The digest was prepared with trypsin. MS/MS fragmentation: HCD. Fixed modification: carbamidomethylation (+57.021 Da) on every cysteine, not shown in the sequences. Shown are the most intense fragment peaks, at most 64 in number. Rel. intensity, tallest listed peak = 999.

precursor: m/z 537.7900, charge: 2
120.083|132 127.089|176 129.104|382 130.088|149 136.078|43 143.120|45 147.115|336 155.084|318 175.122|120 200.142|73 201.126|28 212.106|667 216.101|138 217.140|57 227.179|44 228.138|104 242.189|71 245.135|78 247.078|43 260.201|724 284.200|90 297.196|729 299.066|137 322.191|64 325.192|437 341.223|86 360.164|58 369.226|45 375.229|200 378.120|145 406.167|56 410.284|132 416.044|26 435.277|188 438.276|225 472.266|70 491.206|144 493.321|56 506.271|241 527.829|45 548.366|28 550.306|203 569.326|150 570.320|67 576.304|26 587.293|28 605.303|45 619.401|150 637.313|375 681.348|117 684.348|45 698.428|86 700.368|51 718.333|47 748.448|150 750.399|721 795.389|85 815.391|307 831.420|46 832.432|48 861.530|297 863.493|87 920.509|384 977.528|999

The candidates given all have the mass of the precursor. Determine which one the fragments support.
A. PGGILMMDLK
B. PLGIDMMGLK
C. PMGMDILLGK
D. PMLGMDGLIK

A, peptide PGGILMMDLK. Compare the matched b and y ions: 13 for A, 4 for B, 2 for C and 4 for D.

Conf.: 0.99
Fragment annotation: 127.089 a2, 129.104 y1-H2O, 130.088 y1-NH3, 147.115 y1, 155.084 b2, 212.106 b3, 217.140 LM-CO internal, 227.179 IL internal, 228.138 GGI internal, 242.189 y2-H2O, 245.135 LM internal, 247.078 MD internal, 260.201 y2, 284.200 GIL internal, 297.196 a4, 325.192 b4, 341.223 GGIL internal, 360.164 MDL internal, 375.229 y3, 378.120 MMD internal, 410.284 a5, 438.276 b5, 491.206 LMMD internal, 506.271 y4, 569.326 b6, 637.313 y5, 700.368 b7, 750.399 y6, 815.391 b8, 863.493 y7, 920.509 y8, 977.528 y9